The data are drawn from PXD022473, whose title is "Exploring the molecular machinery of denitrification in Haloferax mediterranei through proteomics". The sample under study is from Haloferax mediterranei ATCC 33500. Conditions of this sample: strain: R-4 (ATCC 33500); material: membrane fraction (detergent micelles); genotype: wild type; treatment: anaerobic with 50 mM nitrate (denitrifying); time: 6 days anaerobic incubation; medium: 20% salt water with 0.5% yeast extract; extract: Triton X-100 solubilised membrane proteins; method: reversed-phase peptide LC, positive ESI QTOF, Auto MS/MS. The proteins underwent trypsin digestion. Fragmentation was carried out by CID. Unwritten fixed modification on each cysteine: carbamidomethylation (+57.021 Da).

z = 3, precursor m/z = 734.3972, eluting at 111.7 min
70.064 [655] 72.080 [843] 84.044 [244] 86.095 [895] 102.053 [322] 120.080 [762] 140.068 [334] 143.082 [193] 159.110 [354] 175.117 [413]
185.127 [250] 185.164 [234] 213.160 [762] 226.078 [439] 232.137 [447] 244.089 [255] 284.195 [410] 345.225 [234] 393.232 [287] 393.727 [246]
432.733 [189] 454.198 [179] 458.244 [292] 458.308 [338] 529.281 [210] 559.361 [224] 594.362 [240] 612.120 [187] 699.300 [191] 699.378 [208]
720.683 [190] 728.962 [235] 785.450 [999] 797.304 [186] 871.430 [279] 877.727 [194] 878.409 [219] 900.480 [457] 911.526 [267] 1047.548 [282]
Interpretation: VLAPGGVFAVNEFDPETLLGR - 0.99
Molecular formula: C101H157N25O30; Monoisotopic mass: 2200.1528 Da; Precursor mass error: +7.7 ppm; Backbone bonds with an ion: 12 of 20; Protein: Menaquinone biosynthesis methyltransferase UbiE (ubiE, I3R8H9); Protein positions: 122-142; Species: Haloferax mediterranei; Order not shown by the fragments: V1-L2, P4-V7, F8-V10, N11-E12, P15-E16
Interpreted peaks: y7 = 785.450, imm(L/I) = 86.095, imm(V) = 72.080, b2 = 213.160, imm(F) = 120.080, imm(P) = 70.064, y8 = 900.480, y2 = 232.137, y1 = 175.117, b3 = 284.195, y4 = 458.308, imm(E) = 102.053, y7^2 = 393.232, y9 = 1047.548, b10 = 911.526, int(LA) = 185.127, imm(E-H2O) = 84.044, b7 = 594.362, a2 = 185.164, y3 = 345.225, y5 = 559.361